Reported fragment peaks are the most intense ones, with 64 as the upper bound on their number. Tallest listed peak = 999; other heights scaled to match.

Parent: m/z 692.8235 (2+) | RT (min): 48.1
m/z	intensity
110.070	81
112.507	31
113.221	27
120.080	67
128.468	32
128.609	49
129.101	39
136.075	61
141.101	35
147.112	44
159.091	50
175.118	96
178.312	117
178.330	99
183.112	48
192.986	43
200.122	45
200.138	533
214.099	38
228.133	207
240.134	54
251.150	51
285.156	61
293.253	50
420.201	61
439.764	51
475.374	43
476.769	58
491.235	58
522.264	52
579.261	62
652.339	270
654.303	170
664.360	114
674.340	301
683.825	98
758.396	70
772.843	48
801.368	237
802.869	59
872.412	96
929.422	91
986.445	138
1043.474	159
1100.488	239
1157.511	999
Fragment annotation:
- 175.118: y1
- 420.201: y4
- 491.235: y5
- 654.303: y6
- 801.368: y7
- 872.412: y8
- 929.422: y9
- 986.445: y10
- 1043.474: y11
- 1100.488: y12
- 1157.511: y13
- 579.261: y13(2+)
- 228.133: b2
- 285.156: b3
- 200.138: a2
- 683.825: precursor-H2O(2+)
- 120.080: immonium F
- 136.075: immonium Y
Candidate: NLGGGGGAFYAGGMR
Confidence: 0.99
Not ruled out: none
Modified residues: none
Chemical formula: C59H89N19O18S
Theoretical neutral mass: 1383.6354 Da
Error: -2.1 ppm
Explained intensity: 63%
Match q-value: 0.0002

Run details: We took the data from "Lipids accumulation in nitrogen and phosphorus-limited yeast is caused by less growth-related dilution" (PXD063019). Organisms in this study: Yarrowia lipolytica and Rhodotorula toruloides. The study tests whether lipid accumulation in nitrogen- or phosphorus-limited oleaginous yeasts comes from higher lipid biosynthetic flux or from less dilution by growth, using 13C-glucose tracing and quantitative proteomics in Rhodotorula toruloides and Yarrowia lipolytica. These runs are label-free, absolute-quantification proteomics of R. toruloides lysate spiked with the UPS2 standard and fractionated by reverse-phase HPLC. Sample conditions: strain: IFO0880; material: cells; method: label-free data-dependent acquisition, Orbitrap Fusion Lumos. Digestion was done with trypsin. The peptide ions were fragmented by HCD.